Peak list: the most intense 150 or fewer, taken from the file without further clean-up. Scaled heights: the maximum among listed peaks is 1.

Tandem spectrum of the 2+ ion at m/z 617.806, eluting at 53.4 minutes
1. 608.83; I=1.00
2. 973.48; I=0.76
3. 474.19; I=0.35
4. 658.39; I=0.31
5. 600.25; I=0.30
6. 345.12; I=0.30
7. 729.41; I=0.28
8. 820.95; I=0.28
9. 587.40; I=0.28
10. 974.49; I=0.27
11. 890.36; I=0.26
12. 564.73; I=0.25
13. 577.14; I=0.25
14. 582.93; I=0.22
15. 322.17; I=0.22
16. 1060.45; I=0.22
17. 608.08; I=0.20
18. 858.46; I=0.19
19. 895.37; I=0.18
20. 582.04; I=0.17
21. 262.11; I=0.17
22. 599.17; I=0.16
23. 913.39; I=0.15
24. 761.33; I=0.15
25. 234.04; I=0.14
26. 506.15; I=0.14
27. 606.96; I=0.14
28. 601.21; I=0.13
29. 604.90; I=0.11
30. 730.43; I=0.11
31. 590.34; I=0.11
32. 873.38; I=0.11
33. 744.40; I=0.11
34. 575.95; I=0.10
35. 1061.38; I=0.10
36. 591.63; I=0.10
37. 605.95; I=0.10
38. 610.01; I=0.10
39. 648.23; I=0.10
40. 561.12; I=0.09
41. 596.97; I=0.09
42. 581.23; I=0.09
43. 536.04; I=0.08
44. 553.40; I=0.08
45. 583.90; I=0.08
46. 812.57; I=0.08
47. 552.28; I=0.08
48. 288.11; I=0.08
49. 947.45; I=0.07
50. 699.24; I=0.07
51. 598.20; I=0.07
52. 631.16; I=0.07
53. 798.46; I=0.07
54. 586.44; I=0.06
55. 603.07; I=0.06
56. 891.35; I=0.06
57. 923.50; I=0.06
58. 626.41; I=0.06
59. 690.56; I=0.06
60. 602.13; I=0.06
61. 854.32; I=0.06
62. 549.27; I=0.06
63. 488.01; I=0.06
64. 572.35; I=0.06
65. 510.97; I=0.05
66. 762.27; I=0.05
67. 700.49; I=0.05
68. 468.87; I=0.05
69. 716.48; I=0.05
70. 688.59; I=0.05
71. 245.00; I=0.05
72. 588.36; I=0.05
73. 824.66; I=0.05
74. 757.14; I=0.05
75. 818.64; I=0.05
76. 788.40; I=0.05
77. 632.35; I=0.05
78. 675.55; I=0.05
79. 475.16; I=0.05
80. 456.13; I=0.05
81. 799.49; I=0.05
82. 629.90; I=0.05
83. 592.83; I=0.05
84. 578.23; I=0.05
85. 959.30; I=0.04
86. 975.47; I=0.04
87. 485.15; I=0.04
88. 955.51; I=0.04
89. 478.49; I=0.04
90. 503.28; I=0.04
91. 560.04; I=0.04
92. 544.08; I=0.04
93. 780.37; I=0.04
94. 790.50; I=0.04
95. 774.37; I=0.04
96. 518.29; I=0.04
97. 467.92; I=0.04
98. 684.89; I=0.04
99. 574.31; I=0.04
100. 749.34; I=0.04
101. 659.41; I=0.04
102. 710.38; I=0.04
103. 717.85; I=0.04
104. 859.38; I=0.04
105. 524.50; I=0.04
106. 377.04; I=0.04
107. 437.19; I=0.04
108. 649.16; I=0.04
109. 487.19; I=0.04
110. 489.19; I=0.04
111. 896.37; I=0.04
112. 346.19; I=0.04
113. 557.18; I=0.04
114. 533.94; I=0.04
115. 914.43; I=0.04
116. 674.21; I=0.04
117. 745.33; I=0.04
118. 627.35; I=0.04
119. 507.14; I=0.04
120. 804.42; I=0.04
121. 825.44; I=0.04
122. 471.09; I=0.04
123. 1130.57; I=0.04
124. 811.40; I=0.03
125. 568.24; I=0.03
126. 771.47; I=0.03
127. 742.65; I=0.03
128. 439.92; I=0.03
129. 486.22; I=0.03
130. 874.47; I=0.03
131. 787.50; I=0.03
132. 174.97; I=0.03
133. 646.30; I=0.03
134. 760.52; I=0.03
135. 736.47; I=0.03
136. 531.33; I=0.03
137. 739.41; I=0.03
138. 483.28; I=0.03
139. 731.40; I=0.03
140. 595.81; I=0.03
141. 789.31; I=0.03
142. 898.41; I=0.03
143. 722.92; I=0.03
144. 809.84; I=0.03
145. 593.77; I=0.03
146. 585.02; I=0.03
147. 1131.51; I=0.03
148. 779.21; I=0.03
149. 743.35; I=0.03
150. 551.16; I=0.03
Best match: NFDEAALEGIR, probability 99%
Theoretical neutral mass: 1233.5990 Da; Neutral mass: 1233.597 Da; Residues whose order the peaks leave open: N1-F2
Assignments: a2 234.04, b2-NH3 245.00, b2 262.11, y2 288.11, y3 345.12, b3 377.04, y4 474.19, y4+i 475.16, b4 506.15, b4+i 507.14, b5 577.14, b5+i 578.23, y5 587.40, y5+i 588.36, precursor-H2O²⁺ 608.83, b6 648.23, b6+i 649.16, y6 658.39, y6+i 659.41, y7 729.41, y7+i 730.43, b7-H2O 743.35, b7-NH3 744.40, b7-NH3+i 745.33, b7 761.33, b7+i 762.27, y8 858.46, y8+i 859.38, b8-NH3 873.38, b8-NH3+i 874.47, b8 890.36, b8+i 891.35, b9 947.45, y9-H2O 955.51, y9 973.48, y9+i 974.49, b10 1060.45, b10+i 1061.38

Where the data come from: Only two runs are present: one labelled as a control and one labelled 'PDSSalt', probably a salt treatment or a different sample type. The protein sample was treated with trypsin for digestion. Fragmentation method: CID. The fragment scans are low resolution (about ±0.5 m/z).